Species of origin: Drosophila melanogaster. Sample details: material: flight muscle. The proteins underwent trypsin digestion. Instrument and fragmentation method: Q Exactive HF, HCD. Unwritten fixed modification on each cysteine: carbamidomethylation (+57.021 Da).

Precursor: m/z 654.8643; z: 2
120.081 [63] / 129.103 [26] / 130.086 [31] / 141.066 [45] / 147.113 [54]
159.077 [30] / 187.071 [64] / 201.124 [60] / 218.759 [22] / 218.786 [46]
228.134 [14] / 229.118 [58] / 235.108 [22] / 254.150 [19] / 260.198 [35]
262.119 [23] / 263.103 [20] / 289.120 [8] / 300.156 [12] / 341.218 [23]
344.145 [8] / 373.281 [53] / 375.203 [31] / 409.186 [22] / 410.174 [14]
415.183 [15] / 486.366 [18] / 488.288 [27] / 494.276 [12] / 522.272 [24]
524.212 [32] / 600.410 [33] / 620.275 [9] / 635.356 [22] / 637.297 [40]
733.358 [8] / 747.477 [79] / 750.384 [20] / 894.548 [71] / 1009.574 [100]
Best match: ADIDFFNILIK
Reliability: 99%
Molecular formula: C63H97N13O17 | Calculated mass: 1307.7125 Da | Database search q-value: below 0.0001 | Protein: RE45108p (Dmel\CG4611, Q9VRJ7) | Neutral mass: 1307.714 Da | Order taken from the database: A1-D2
Fragment assignments: 120.081 imm(F) | 129.103 y1-H2O | 130.086 y1-NH3 | 147.113 y1 | 159.077 a2 | 187.071 b2 | 201.124 DI-CO internal | 228.134 NI internal | 229.118 DI internal | 235.108 DF-CO internal | 260.198 y2 | 262.119 FN internal | 263.103 DF internal | 300.156 b3 | 341.218 NIL internal | 344.145 DID internal | 373.281 y3 | 375.203 FNI internal | 409.186 FFN internal | 410.174 DFF internal | 415.183 b4 | 486.366 y4 | 488.288 FNIL internal | 522.272 FFNI internal | 524.212 DFFN internal | 600.410 y5 | 747.477 y6 | 894.548 y7 | 1009.574 y8